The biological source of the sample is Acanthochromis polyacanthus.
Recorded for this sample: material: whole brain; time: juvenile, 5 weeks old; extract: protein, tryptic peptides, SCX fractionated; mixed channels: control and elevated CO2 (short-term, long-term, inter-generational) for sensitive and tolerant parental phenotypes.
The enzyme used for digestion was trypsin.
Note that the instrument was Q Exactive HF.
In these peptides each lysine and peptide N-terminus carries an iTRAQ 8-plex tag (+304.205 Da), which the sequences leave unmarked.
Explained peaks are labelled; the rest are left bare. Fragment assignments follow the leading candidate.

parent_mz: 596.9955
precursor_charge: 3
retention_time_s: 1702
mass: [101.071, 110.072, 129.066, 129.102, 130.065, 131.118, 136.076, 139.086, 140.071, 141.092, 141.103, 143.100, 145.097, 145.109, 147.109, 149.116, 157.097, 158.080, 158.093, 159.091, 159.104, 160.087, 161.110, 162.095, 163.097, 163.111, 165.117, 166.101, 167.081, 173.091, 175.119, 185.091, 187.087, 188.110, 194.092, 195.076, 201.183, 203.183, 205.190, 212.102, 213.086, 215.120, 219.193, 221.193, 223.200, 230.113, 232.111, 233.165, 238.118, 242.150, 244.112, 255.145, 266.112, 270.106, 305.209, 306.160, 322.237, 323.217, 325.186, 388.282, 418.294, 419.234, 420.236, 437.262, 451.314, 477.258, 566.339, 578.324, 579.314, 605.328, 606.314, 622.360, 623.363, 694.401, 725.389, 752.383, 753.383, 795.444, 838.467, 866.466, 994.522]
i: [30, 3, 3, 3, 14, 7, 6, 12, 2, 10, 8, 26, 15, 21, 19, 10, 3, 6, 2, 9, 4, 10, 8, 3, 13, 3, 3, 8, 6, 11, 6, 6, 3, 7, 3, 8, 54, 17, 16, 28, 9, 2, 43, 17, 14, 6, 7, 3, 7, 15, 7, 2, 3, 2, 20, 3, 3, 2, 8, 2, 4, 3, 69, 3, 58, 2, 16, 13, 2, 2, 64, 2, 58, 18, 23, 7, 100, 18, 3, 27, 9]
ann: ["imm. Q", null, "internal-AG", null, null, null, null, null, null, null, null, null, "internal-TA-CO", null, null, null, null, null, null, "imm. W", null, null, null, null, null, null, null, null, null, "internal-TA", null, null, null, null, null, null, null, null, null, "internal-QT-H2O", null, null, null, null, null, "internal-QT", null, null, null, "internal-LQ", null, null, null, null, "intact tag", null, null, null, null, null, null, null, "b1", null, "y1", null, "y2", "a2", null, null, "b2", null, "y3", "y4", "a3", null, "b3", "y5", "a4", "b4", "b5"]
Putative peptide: DWFLQTAGDK, 99%
Elemental formula: C68[13C]14H125N19[15N]2O23; Mass error: -1.2 ppm; Cleavages seen: 9 of 9; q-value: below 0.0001; Neutral mass: 1787.965 Da; Residues whose order the peaks leave open: none